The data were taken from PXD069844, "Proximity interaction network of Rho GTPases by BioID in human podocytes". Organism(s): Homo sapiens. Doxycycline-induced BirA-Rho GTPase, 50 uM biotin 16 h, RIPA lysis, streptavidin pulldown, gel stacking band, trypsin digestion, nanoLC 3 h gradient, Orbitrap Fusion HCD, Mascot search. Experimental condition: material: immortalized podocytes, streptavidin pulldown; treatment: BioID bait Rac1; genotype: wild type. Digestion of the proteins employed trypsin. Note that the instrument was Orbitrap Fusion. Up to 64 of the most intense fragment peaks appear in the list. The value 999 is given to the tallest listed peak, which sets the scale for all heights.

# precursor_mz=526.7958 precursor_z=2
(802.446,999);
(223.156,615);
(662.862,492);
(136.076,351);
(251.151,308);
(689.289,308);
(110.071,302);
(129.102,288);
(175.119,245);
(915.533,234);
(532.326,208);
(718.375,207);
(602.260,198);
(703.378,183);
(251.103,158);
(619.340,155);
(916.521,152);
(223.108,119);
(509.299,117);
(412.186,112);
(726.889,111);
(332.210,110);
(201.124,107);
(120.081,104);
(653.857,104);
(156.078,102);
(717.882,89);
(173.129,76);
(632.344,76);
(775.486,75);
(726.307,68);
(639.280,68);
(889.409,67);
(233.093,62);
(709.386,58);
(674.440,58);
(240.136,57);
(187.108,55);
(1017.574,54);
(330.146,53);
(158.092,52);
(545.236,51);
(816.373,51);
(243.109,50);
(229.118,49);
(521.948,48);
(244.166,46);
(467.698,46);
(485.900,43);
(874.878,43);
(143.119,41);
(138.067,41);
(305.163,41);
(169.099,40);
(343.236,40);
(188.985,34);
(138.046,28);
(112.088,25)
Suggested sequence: HIVASLQER, 0.99
Formula: C45H77N15O14 | Precursor mass error: -0.4 ppm | Bonds covered: 5 of 8 | Source protein: Palmitoyltransferase ZDHHC5 (ZDHHC5, Q9C0B5) | Measured neutral mass: 1051.577 Da
Ions assigned:
y7	802.446
a2	223.156
b2	251.151
imm H	110.071
y1	175.119
y8	915.533
y6	703.378
b3-H2O	332.210
y5	632.344
y1-NH3	158.092
imm R-NH3	112.088